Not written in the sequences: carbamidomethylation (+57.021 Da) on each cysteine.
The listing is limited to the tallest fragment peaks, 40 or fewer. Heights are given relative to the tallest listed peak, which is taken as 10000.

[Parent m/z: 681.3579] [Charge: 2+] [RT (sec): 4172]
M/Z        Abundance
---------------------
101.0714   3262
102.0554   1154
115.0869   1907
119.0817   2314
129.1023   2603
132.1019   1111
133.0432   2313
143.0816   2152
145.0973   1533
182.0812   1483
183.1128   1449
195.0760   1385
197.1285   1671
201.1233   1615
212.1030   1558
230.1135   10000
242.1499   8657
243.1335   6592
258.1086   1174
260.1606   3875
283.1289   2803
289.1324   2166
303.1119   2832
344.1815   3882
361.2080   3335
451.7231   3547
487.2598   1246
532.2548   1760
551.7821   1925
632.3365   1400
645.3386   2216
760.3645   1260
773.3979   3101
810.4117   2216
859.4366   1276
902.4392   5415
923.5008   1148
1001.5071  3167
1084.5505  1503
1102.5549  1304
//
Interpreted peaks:
ion	m/z
y_1	132.1019
y_2	260.1606
y_3	361.2080
b_2	143.0816
b_3	303.1119
b_5	532.2548
b_6	645.3386
b_7	773.3979
b_8	902.4392
b_8++	451.7231
b_9	1001.5071
b_10	1102.5549
b_10++	551.7821
y_2-H2O	242.1499
y_2-NH3	243.1335
y_3-NH3	344.1815
b_10-H2O	1084.5505
a_2	115.0869
int. VT-H2O	183.1128
int. VT	201.1233
int. TQ-H2O	212.1030
int. TQ	230.1135
int. QE	258.1086
int. CK	289.1324
Q immonium	101.0714
E immonium	102.0554
C(cam) immonium	133.0432
Candidate peptides:
1. AACKTLQEVTQL | 99%
Elemental formula: C57H100N16O20S
Theoretical neutral mass: 1360.7021 Da
Explained intensity: 79%
Bonds covered: 9 of 11
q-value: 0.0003
From protein: Trifunctional enzyme subunit alpha, mitochondrial (HADHA, P40939)

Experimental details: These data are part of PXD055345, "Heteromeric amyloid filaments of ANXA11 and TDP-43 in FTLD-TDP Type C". The material is from Homo sapiens. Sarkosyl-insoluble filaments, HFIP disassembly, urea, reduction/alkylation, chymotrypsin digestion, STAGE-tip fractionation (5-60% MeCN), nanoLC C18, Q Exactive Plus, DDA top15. The sample: material: prefrontal cortex, sarkosyl-insoluble filament extract; clinical group: FTLD-TDP type C; extract: sarkosyl-insoluble, chymotrypsin digest; fraction: 3. For digestion, chymotrypsin was used. MS/MS on Q Exactive Plus, fragmentation by HCD.